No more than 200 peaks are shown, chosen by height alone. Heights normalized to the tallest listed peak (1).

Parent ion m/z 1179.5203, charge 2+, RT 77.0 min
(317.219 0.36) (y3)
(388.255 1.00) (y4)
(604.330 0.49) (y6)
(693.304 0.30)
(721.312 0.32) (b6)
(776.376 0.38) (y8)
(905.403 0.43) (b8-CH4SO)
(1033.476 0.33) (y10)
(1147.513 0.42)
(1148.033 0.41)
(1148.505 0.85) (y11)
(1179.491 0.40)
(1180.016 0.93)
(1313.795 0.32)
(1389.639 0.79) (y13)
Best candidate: KDQEGYTM(+15.99)LQDQEGDTDAGLK
Certainty: 0.90
Chemical formula: C96H152N26O41S
Monoisotopic mass: 2357.0329 Da
Error: -2.9 ppm
Matched intensity: 64%
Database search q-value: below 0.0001
Neutral mass: 2357.026 Da
Order not fixed by the main ion series: K1-Y6, T7-M8, L9-Q10, Q12-E13, G14-D15, T16-D17, G19-K21

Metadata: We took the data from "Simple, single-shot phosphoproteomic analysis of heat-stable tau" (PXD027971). The study's record names Macaca mulatta and Rattus norvegicus. Experimental condition: material: dorsolateral prefrontal cortex; time: 19.5 years of age; age group: aged, low tau phosphorylation; extract: heat-stable fraction, total lysate (unenriched). For digestion, trypsin was used. Source instrument: Q Exactive.